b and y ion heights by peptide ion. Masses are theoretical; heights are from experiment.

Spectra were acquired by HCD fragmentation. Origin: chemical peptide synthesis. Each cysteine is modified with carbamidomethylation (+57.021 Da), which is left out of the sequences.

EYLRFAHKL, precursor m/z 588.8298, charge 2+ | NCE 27
917.463(44) <b7>
780.404(10) <b6>
524.309(4) <y8^2>
523.283(100) <b8^2>
459.235(4) <b7^2>
397.256(3) <y3>
293.113(3) <b2>
260.197(26) <y2>
132.102(3) <y1>

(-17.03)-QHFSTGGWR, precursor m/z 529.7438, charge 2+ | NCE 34
810.389(43) <y7>
698.289(1) <b7>
663.321(52) <y6>
576.289(20) <y5>
483.199(6) <b4>
475.241(20) <y4>
474.228(2) <y8^2>
418.220(3) <y3>
396.167(19) <b3>
361.198(1) <y2>
249.098(100) <b2>
175.119(7) <y1>

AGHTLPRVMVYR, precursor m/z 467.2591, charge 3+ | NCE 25
667.360(2) <y5>
664.866(6) <y11^2>
636.356(12) <y10^2>
567.826(100) <y9^2>
531.797(1) <b10^2>
517.302(21) <y8^2>
480.257(2) <b5>
460.760(19) <y7^2>
437.251(1) <y3>
367.209(2) <b7^2>
367.172(4) <b4>
266.125(15) <b3>
175.119(4) <y1>
129.066(2) <b2>

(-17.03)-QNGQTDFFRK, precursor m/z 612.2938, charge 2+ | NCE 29
1077.475(11) <b9>
998.505(3) <y8>
941.484(3) <y7>
813.425(90) <y6>
774.305(2) <b7>
712.378(66) <y5>
627.237(17) <b6>
597.351(100) <y4>
556.778(4) <y9^2>
539.241(5) <b9^2>
512.210(25) <b5>
499.756(41) <y8^2>
471.246(10) <y7^2>
450.282(42) <y3>
411.162(36) <b4>
407.216(14) <y6^2>
356.692(1) <y5^2>
303.214(33) <y2>
283.104(48) <b3>
226.082(23) <b2>
147.113(19) <y1>

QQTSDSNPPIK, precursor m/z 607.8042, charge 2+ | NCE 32
1086.543(2) <y10>
958.484(57) <y9>
857.436(45) <y8>
770.404(35) <y7>
655.377(35) <y6>
568.345(8) <y5>
479.746(3) <y9^2>
454.302(100) <y4>
358.172(2) <b3>
357.250(18) <y3>
260.197(3) <y2>
257.124(14) <b2>
147.113(15) <y1>

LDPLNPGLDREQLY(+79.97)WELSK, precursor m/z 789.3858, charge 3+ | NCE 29
1127.033(5) <y18^2>
1069.520(39) <y17^2>
1020.993(16) <y16^2>
964.451(58) <y15^2>
907.430(100) <y14^2>
858.903(14) <y13^2>
773.851(2) <y11^2>
716.337(2) <y10^2>
662.351(2) <y5>
553.298(7) <b5>
439.255(1) <b4>
347.229(5) <y3>
326.171(6) <b3>
234.145(6) <y2>
229.118(10) <b2>
147.113(2) <y1>

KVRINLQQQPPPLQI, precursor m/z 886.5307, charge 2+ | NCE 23
1302.764(1) <b11>
1205.711(8) <b10>
1108.659(74) <b9>
1048.579(1) <y9>
980.600(7) <b8>
920.520(1) <y8>
852.541(5) <b7>
822.483(1) <y14^2>
820.983(52) <b14^2>
792.461(3) <y7>
772.949(2) <y13^2>
756.954(21) <b13^2>
724.483(4) <b6>
700.412(4) <b12^2>
664.403(100) <y6>
651.886(8) <b11^2>
611.399(1) <b5>
603.359(7) <b10^2>
567.350(17) <y5>
554.833(2) <b9^2>
470.297(4) <y4>
384.272(3) <b3>
260.160(3) <y2>

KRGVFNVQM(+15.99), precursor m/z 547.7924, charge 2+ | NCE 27
966.483(4) <y8>
929.532(91) <b8>
810.381(1) <y7>
801.473(100) <b7>
702.405(42) <b6>
654.292(4) <y5>
588.362(23) <b5>
465.269(84) <b8^2>
441.293(13) <b4>
401.240(30) <b7^2>
393.180(10) <y3>
351.706(7) <b6^2>
294.112(48) <y2>
285.203(5) <b2>
166.053(94) <y1>

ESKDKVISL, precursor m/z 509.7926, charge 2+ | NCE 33
887.483(7) <b8>
802.503(12) <y7>
800.451(17) <b7>
687.367(16) <b6>
674.408(16) <y6>
588.299(8) <b5>
559.381(5) <y5>
460.204(4) <b4>
445.271(12) <y8^2>
444.245(14) <b8^2>
401.755(6) <y7^2>
345.177(4) <b3>
332.218(4) <y3>
219.134(100) <y2>
217.082(4) <b2>
132.102(33) <y1>

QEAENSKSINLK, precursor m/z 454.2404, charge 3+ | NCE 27
903.526(4) <y8>
789.483(5) <y7>
702.451(7) <y6>
616.828(11) <y11^2>
574.356(43) <y5>
552.306(100) <y10^2>
516.788(31) <y9^2>
487.324(7) <y4>
452.267(40) <y8^2>
395.245(11) <y7^2>
374.240(10) <y3>
351.729(5) <y6^2>
260.197(7) <y2>
258.108(4) <b2>
147.113(19) <y1>

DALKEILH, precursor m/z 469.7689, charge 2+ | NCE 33
783.461(7) <b7>
752.466(12) <y6>
670.377(19) <b6>
639.382(37) <y5>
557.293(18) <b5>
511.287(25) <y4>
428.250(3) <b4>
412.255(11) <y7^2>
382.245(7) <y3>
376.737(15) <y6^2>
320.195(11) <y5^2>
300.155(6) <b3>
269.161(21) <y2>
187.071(21) <b2>
156.077(100) <y1>